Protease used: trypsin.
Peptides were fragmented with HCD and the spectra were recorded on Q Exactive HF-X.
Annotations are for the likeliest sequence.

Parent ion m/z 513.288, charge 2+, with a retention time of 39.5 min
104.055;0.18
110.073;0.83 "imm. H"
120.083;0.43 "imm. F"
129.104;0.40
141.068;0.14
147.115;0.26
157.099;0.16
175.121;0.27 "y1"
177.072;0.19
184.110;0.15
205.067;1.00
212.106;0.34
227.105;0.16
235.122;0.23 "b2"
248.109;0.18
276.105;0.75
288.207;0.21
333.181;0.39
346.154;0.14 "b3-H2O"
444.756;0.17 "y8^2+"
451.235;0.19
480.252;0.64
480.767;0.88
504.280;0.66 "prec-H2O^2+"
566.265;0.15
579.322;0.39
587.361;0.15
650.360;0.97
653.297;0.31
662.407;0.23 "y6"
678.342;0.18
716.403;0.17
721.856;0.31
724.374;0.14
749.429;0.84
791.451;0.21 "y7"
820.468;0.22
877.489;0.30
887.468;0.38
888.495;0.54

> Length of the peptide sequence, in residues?
Residue count: 9.

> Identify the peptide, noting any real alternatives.
HPEIIFGGR (99%)
Likely interfering peptide: M(ox)GAVAVFGEK [z=2] - y1 147.115, b2 205.067, b3 276.105, y3 333.181, y4 480.252, y5 579.322, y6 650.360, y7 749.429, y8 820.468, y9 877.489